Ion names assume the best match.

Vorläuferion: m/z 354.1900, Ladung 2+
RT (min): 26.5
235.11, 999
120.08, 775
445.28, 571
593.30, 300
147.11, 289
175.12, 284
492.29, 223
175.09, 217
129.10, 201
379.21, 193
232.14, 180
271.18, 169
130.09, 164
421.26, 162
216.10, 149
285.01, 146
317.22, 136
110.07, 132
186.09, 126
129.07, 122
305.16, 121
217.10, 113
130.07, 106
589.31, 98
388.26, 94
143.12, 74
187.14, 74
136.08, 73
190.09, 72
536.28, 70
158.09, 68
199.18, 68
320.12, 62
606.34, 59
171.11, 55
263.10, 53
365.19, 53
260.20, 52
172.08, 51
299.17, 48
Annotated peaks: y1 147.11, y2 260.20, y3 317.22, y4 388.26, y5 445.28, b2 263.10, b3 320.12, y1-H2O 129.10, y1-NH3 130.09, a2 235.11, int. GA 129.07, int. GL-CO 143.12, int. GL 171.11, int. GAG 186.09, int. GAGL 299.17, immonium F 120.08
Best hit: DFGAGLK, probability 99%
PTMs: none; Precursor error: +0.6 ppm; Explained intensity: 55%; Backbone bonds with an ion: 5 of 6; Observed mass: 706.365 Da

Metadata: Taxon: Homo sapiens. Experimental condition: material: brain microvessels; extract: tryptic peptides (FASP). Digestion was done with trypsin. Acquisition details: instrument Q Exactive HF, fragmentation HCD.